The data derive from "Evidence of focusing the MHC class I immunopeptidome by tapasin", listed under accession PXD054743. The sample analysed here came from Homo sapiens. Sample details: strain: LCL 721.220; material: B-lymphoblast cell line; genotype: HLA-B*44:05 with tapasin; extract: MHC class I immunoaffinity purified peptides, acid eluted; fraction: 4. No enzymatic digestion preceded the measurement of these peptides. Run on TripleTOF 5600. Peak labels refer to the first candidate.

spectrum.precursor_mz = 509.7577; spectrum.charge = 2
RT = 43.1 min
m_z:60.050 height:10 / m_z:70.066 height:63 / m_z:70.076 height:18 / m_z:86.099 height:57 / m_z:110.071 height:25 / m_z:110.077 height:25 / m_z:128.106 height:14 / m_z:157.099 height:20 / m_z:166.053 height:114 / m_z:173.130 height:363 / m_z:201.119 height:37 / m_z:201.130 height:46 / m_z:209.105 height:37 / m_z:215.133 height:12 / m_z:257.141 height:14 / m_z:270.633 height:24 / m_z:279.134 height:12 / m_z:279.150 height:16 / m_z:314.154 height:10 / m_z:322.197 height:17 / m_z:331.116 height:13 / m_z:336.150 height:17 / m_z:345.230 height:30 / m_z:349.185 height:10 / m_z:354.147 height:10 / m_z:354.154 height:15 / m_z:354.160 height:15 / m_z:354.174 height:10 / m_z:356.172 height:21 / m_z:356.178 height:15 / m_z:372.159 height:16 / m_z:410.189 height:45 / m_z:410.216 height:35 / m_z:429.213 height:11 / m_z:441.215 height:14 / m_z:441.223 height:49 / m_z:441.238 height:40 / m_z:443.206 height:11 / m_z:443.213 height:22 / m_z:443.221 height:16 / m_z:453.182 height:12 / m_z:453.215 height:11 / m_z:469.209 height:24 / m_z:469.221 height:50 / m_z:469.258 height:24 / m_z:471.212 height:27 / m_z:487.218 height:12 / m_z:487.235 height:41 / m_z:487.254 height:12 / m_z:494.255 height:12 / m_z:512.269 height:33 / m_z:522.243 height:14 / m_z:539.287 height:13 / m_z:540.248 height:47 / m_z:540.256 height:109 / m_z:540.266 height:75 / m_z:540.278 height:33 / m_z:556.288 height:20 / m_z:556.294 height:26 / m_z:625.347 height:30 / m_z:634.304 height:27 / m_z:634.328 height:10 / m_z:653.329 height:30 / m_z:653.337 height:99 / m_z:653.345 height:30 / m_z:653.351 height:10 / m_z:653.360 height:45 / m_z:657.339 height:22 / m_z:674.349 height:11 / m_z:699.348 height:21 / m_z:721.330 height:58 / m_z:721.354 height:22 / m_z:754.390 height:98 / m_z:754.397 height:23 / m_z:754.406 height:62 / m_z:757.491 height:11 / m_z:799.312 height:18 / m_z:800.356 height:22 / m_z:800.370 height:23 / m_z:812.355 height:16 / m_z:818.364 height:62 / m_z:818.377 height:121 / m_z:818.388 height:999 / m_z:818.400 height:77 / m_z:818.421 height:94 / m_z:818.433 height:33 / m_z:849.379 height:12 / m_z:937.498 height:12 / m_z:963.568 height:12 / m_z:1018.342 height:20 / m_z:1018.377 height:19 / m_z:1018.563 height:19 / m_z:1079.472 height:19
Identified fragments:
70.066,P immonium
86.099,L/I immonium
110.071,H immonium
166.053,y1+
173.130,a2+
209.105,internal-HA
279.134,y2+
356.172,internal-FHA
443.206,internal-SFHA
469.221,y4-H2O+
469.258,internal-FHAI
487.235,y4+
540.256,internal-PSFHA
634.304,y5+
653.337,internal-PSFHAI
657.339,y6-CH4SO+
721.330,y6+
754.390,y7-CH4SO+
800.370,y7-H2O+
818.388,y7+
Putative IDs:
  SLPSFHAIM(+15.99) - high, 99%
Molecular formula: C46H71N11O13S; Theoretical neutral mass: 1017.4954 Da; Backbone bonds with an ion: 6 of 8; Neutral mass: 1017.501 Da; Residues the ladder does not order: S1-L2, H6-A7